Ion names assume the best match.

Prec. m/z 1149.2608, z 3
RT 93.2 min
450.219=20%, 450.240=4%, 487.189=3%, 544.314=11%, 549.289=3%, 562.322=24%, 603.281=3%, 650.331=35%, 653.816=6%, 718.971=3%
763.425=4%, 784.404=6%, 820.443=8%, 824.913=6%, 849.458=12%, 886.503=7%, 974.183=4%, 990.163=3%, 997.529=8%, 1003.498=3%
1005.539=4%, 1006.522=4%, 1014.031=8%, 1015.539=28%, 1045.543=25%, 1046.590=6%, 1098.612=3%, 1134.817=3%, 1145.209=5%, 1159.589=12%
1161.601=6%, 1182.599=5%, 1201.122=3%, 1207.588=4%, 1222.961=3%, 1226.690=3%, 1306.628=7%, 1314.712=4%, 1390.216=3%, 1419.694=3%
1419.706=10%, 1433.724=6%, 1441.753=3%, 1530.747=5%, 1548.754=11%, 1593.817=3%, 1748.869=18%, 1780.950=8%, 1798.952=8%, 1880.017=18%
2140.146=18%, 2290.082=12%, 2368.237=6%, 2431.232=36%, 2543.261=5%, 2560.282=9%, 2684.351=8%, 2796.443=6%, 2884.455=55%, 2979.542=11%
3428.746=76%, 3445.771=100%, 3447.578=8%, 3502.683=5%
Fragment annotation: 450.219 y4; 549.289 y5; 650.331 y6; 763.425 y7; 820.443 y8; 1045.543 y10; 1159.589 y11; 1306.628 y12; 653.816 y12++; 1419.706 y13; 1548.754 y14; 1748.869 y16; 1003.498 y19++; 2431.232 y23; 2560.282 y24; 2884.455 y27; 562.322 b5; 886.503 b8; 1015.539 b9; 1798.952 b17; 2140.146 b20; 2796.443 b26; 1530.747 y14-H2O; 2543.261 y24-NH3; 1433.724 y27-H2O++; 544.314 b5-H2O; 997.529 b9-H2O; 1780.950 b17-H2O; 1880.017 b18-H2O; 2979.542 b28-NH3; 3445.771 precursor
Potential peptides:
  IFSLTPNLEPLSQSGITVEIM[Oxidation]NPQGITVSSEK - 0.99
Molecular formula: C151H249N37O52S | Error: -2.7 ppm | Share of listed intensity explained: 69% | Bonds covered: 16 of 31 | Neutral mass: 3444.761 Da | Stretches of unproven order: I1-T5, P6-L8, P10-Q13, S14-I16, P23-Q24, S29-K32

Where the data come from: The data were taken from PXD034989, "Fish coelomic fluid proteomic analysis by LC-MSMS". Protease: trypsin. Mass spectrometer used: timsTOF Pro.